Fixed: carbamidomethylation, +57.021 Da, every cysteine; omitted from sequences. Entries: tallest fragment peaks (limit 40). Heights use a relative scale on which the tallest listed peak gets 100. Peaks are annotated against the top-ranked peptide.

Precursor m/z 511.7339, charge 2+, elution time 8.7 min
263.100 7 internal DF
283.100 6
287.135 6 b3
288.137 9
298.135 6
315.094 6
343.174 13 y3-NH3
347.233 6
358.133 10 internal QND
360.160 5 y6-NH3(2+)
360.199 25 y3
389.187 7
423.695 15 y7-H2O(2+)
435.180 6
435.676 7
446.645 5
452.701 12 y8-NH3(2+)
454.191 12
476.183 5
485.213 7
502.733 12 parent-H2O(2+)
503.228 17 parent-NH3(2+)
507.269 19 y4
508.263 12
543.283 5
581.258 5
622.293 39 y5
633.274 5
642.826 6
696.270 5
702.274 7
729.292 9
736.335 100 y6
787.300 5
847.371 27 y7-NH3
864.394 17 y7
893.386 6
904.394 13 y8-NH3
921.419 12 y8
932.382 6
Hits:
1) TGQNDFQGR	almost certain
Modified residues: none
Elemental formula: C41H63N15O16
Monoisotopic mass: 1021.4577 Da
Error: -4.4 ppm
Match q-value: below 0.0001
Precursor neutral mass: 1021.453 Da

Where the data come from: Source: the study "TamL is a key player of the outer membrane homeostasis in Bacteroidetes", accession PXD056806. The specimen is from Flavobacterium johnsoniae. Sample conditions: medium: CYE medium. Proteins were proteolysed with trypsin. Instrument of acquisition: timsTOF Pro.